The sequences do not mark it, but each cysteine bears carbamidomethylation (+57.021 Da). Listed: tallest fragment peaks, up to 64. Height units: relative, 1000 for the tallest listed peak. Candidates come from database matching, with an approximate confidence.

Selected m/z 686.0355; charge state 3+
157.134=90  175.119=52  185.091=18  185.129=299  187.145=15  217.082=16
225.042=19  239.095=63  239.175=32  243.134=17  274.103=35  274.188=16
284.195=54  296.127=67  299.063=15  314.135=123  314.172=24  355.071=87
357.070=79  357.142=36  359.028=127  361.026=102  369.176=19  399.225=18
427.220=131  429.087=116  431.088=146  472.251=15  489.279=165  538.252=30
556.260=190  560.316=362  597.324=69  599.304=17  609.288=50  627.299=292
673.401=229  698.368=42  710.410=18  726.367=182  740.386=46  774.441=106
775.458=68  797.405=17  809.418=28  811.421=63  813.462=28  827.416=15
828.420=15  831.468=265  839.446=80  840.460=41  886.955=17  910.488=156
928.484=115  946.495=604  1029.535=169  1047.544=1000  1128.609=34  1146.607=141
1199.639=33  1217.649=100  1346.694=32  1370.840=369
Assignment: LAVPSELEAVTN[Deamidated]GTLANTVR (prob. 99%)
Precursor mass error: -0.1 ppm | Backbone bonds with an ion: 15 of 19 | From protein: Wiskott-Aldrich syndrome protein family member (LOC113492496, A0A7E5VC42) | Location: 22-41 | Observed mass: 2055.085 Da | Order taken from the database: L1-A2, P4-E6, N17-T18
Ions assigned:
157.134=90[a2]  175.119=52[y1]  185.091=18[int. PS]  185.129=299[b2]  187.145=15[?]  217.082=16[int. SE]
225.042=19[?]  239.095=63[?]  239.175=32[?]  243.134=17[int. EL]  274.103=35[int. TN[Deamidated]G]  274.188=16[y2]
284.195=54[b3]  296.127=67[int. PSE-18]  299.063=15[?]  314.135=123[int. PSE]  314.172=24[int. LEA]  355.071=87[?]
357.070=79[?]  357.142=36[?]  359.028=127[?]  361.026=102[?]  369.176=19[?]  399.225=18[?]
427.220=131[int. PSEL]  429.087=116[?]  431.088=146[?]  472.251=15[y4-17]  489.279=165[y4]  538.252=30[?]
556.260=190[int. PSELE]  560.316=362[y5]  597.324=69[b6]  599.304=17[?]  609.288=50[?]  627.299=292[int. PSELEA]
673.401=229[y6]  698.368=42[?]  710.410=18[b7]  726.367=182[?]  740.386=46[?]  774.441=106[y7]
775.458=68[?]  797.405=17[?]  809.418=28[?]  811.421=63[?]  813.462=28[y8-18]  827.416=15[?]
828.420=15[?]  831.468=265[y8]  839.446=80[b8]  840.460=41[?]  886.955=17[y17^2+]  910.488=156[b9]
928.484=115[y9-18]  946.495=604[y9]  1029.535=169[y10-18]  1047.544=1000[y10]  1128.609=34[y11-18]  1146.607=141[y11]
1199.639=33[y12-18]  1217.649=100[y12]  1346.694=32[y13]  1370.840=369[?]

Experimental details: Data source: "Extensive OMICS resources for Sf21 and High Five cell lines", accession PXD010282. The study covers Spodoptera frugiperda and Trichoplusia ni. Proteolytic enzyme: trypsin. The peak lists were processed by MaxQuant, which moves fragments of known charge to their 1+ m/z.